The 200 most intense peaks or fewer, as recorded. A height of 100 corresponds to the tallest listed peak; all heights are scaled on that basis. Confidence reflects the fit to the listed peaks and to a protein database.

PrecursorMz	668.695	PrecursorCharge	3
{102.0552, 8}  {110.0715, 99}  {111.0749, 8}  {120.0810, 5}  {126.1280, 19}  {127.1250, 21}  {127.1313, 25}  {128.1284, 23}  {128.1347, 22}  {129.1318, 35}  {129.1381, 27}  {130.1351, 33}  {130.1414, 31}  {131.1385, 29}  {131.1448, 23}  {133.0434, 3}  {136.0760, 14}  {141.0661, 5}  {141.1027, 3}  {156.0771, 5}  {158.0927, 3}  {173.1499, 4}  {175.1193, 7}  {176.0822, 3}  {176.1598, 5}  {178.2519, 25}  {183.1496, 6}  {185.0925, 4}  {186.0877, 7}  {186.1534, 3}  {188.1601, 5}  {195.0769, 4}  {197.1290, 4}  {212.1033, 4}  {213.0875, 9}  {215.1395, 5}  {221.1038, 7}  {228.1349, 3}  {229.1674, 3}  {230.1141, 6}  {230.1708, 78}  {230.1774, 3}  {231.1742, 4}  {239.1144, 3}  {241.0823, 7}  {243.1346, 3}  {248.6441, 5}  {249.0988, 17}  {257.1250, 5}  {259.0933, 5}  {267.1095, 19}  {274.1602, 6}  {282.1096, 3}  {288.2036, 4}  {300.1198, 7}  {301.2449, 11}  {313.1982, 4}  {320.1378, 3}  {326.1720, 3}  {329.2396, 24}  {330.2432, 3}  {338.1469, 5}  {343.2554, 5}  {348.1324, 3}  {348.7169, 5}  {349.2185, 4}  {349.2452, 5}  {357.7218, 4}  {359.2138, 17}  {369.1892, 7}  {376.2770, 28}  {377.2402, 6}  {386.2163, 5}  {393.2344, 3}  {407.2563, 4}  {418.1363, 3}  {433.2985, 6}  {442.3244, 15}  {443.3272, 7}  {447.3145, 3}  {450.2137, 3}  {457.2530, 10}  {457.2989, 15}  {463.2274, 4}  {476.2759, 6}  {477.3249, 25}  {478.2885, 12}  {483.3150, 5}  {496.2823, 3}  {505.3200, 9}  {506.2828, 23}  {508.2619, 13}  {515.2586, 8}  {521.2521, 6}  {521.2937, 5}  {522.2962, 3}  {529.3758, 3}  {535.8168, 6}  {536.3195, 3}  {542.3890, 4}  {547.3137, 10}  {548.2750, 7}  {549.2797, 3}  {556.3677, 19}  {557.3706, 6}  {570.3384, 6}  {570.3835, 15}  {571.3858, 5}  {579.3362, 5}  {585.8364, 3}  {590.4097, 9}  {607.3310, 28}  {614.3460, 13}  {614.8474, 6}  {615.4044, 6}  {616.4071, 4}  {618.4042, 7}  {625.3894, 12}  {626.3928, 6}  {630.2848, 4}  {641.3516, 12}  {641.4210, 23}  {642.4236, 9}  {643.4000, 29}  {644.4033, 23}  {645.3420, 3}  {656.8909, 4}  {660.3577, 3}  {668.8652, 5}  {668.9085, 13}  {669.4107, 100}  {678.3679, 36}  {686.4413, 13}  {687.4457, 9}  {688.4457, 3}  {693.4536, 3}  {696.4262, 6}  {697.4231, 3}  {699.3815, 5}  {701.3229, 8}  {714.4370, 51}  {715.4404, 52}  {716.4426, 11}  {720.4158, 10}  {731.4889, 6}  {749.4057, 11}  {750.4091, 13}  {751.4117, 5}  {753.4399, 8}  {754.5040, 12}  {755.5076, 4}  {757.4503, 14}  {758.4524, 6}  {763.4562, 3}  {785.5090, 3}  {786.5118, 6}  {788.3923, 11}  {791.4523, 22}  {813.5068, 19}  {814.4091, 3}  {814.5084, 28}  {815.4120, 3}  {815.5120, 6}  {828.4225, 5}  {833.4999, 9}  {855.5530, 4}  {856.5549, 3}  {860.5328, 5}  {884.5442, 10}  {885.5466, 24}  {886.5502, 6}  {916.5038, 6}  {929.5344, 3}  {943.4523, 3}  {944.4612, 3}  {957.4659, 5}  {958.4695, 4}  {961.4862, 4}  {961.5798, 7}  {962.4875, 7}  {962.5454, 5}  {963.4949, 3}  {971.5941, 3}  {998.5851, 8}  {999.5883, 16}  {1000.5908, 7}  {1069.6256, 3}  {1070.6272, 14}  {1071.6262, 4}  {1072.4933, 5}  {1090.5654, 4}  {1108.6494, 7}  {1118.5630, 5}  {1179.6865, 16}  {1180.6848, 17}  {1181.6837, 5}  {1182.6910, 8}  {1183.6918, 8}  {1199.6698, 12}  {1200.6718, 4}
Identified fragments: [(175.1193, "y1 +R"), (450.2137, "y4 +GM[Oxidation]A"), (521.2521, "y5 +A"), (343.2554, "b1 +[TMT6plex]-L"), (457.2989, "b2 +N"), (570.3835, "b3 +I"), (641.4210, "b4 +A"), (754.5040, "b5 +L"), (855.5530, "b6 +T"), (158.0927, "y1-NH3"), (386.2163, "y4-CH4SO"), (457.2530, "y5-CH4SO"), (570.3384, "y6-CH4SO"), (699.3815, "y7-CH4SO"), (828.4225, "y8-CH4SO"), (957.4659, "y9-CH4SO"), (542.3890, "a3"), (102.0552, "imm. E"), (230.1708, "tag ion"), (126.1280, "reporter ion"), (127.1250, "reporter ion"), (127.1313, "reporter ion"), (128.1284, "reporter ion"), (128.1347, "reporter ion"), (129.1318, "reporter ion"), (129.1381, "reporter ion"), (130.1351, "reporter ion"), (130.1414, "reporter ion"), (131.1385, "reporter ion"), (131.1448, "reporter ion"), (231.1742, "tag ion 13C"), (571.3858, "b3 13C"), (642.4236, "b4 13C"), (755.5076, "b5 13C"), (856.5549, "b6 13C"), (958.4695, "y9-CH4SO 13C")]
Candidates, best first: {"[TMT6plex]-LNIALTQEEEIAGM[Oxidation]AR": "90%"}
From protein: Cytidylate kinase (cmk, B8G2Q5); Measured neutral mass: 2003.063 Da; Order not fixed by the main ion series: Q7-I11, G13-A15

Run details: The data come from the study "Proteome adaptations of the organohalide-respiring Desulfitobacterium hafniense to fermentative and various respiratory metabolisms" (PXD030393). Sample origin: Desulfitobacterium hafniense DCB-2. Sample details: strain: DCB-2; material: cells; extract: OFF-Gel peptide fraction; fraction: 01. Cleavage enzyme: trypsin. For these measurements the instrument was Orbitrap Fusion Lumos and fragmentation was done by HCD.